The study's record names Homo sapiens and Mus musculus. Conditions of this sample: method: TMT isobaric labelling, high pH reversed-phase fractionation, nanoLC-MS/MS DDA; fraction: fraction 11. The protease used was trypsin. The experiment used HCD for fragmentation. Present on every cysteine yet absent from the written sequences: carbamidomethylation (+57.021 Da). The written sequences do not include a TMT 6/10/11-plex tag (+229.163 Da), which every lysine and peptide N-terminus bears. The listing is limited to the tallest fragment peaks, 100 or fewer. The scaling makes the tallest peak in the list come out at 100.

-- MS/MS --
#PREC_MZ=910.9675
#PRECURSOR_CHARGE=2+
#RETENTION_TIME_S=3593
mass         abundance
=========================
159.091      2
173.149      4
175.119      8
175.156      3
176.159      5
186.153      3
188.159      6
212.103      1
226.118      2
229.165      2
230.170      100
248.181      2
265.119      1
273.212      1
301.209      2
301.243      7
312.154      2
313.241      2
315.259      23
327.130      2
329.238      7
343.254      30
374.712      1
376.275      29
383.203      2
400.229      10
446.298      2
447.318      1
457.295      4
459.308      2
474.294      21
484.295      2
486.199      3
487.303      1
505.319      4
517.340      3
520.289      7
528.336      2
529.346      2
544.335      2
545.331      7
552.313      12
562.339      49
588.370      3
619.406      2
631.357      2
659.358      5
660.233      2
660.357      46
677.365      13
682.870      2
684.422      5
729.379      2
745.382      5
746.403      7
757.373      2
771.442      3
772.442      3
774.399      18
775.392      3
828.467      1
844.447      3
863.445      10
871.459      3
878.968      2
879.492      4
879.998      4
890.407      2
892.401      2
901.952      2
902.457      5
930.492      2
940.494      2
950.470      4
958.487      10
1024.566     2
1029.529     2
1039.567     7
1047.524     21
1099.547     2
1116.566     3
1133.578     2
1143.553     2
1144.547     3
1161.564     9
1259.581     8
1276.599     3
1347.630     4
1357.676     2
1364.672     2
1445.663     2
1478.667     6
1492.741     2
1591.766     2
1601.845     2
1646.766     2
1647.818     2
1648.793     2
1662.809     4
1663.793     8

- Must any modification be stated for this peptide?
  Negative.

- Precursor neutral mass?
  In daltons, 1819.920, from (m/z − 1.00728) × 2.

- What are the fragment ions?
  {"imm. W": 159.09, "int(NP)": 212.10, "intact tag": 230.17, "a1": 315.26, "int(DNP)": 327.13, "b1": 343.25, "y1": 376.28, "a2": 446.30, "b2": 474.29, "int(PSWD)": 486.20, "y2-H2O": 487.30, "y2": 505.32, "a3": 517.34, "y3-H2O": 544.34, "b3": 545.33, "y3": 562.34, "y4-H2O": 659.36, "b4": 660.36, "y4": 677.37, "a5": 746.40, "b5-NH3": 757.37, "b5": 774.40, "y5": 863.45, "b6": 871.46, "precursor-H2O 2+": 901.95, "precursor-NH3 2+": 902.46, "a7": 930.49, "y6": 950.47, "b7": 958.49, "y7-H2O": 1029.53, "y7": 1047.52, "a8": 1116.57, "y8-H2O": 1143.55, "b8": 1144.55, "y8": 1161.56, "b9": 1259.58, "y9": 1276.60, "y10": 1347.63, "b11": 1445.66, "y11": 1478.67}

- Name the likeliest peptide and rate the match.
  {"IMADNPSWDGEK": 0.99}

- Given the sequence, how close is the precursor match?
  Calculation gives m/z 910.9663, hence an error of +1.3 ppm.

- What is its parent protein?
  Pre-mRNA-processing-splicing factor 8 (PRPF8, Q6P2Q9, Homo sapiens), residues 2199 to 2210 (other genes whose proteins hold it: 1).